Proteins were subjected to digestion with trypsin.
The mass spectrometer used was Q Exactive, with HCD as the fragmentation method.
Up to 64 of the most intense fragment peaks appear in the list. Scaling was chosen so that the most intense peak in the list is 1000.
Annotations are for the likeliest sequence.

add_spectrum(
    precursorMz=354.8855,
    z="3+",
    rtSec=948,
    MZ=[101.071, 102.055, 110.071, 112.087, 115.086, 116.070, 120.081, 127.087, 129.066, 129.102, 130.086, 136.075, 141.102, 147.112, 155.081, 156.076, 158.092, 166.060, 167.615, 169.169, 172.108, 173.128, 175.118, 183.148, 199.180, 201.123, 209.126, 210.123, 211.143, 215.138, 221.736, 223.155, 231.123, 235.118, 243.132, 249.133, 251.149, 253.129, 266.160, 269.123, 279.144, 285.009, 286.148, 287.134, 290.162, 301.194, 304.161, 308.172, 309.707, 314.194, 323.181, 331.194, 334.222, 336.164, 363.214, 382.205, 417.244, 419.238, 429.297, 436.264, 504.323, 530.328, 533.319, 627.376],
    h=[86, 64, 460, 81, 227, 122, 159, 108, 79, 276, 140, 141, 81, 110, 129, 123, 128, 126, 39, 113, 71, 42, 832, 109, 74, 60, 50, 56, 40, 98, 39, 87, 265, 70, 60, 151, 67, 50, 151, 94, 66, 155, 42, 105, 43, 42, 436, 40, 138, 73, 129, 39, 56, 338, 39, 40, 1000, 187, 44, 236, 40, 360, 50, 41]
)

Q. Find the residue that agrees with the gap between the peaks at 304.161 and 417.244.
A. Peak-to-peak difference 113.083; matches leucine or isoleucine (L/I), residue mass 113.084.

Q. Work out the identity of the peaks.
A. {"175.118": "y1", "304.161": "y2", "417.244": "y3", "209.126": "y3^2+", "530.328": "y4", "627.376": "y5", "314.194": "y5^2+", "266.160": "b2", "436.264": "b4", "533.319": "b5", "158.092": "y1-NH3", "286.148": "y2-H2O", "287.134": "y2-NH3", "249.133": "b2-NH3", "419.238": "b4-NH3", "210.123": "b4-NH3^2+", "127.087": "internal GP-CO", "155.081": "internal GP", "183.148": "internal PL-CO", "211.143": "internal PL", "215.138": "internal LE-CO", "223.155": "internal HI-CO", "243.132": "internal LE", "251.149": "internal HI", "308.172": "internal HIG", "102.055": "immonium E", "110.071": "immonium H", "112.087": "immonium R-NH3"}

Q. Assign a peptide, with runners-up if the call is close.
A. {"KHIGPLLER": "very high, 99%"}

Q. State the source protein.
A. Dynein axonemal assembly factor 5 (DNAAF5, Q86Y56), residues 561 to 569.

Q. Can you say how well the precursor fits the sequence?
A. The theoretical value, m/z 354.8855, yields a relative error of +0.1 ppm.

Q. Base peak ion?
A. m/z 417.244 is labelled y3, which refers to the last 3 residues (LER), charge 1+.